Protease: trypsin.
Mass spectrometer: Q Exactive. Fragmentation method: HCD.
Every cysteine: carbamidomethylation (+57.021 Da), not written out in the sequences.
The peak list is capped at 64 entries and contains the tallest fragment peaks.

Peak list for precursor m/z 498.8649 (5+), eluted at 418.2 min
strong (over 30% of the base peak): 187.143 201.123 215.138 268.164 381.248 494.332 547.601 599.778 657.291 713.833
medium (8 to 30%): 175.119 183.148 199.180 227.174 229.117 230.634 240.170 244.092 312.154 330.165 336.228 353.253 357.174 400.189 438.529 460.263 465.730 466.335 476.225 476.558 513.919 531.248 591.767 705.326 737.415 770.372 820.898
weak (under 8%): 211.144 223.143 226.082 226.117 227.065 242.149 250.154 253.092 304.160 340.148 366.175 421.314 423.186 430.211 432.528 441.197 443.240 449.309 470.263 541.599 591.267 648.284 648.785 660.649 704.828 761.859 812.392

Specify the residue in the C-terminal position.
The residue is arginine (R).

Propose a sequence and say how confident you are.
GPILLQDITLIDHMAHFDRER
P(correct): 99%

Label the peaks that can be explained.
y1 at 175.12; y2 at 304.16; y3 at 460.26; y3^2 at 230.63; y6^2 at 430.21; y7^2 at 465.73; y8^2 at 531.25; y9^2 at 599.78; y9^3 at 400.19; y10^2 at 657.29; y10^3 at 438.53; y11^2 at 713.83; y11^3 at 476.23; y12^2 at 770.37; y12^3 at 513.92; y13^2 at 820.90; y13^3 at 547.60; b3 at 268.16; b4 at 381.25; b5 at 494.33; b7 at 737.42; y5-NH3 at 705.33; y9-NH3^2 at 591.27; y10-H2O^2 at 648.28; y11-H2O^2 at 704.83; y12-NH3^2 at 761.86; y13-NH3^2 at 812.39; b3-H2O at 250.15; a3 at 240.17; a4 at 353.25; a5 at 466.34; internal PI-CO at 183.15; internal IT-CO at 187.14; internal IL-CO at 199.18; internal DI-CO at 201.12; internal PI at 211.14; internal IT at 215.14; internal IL at 227.17; internal DI at 229.12; internal LQ at 242.15; internal QD at 244.09; internal DH at 253.09; internal DIT-H2O at 312.15; internal DIT at 330.17; internal LQD at 357.17; internal IDH at 366.18; y11^3 iso1 at 476.56; y9-NH3^2 iso1 at 591.77; y10-H2O^2 iso1 at 648.79

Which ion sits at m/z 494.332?
The annotation at m/z 494.332 is b5, which stands for the first 5 residues (GPILL), charge 1+.

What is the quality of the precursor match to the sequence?
Error in ppm: +1.3 (calculated m/z 498.8643).

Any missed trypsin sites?
Missed after R19; count 1.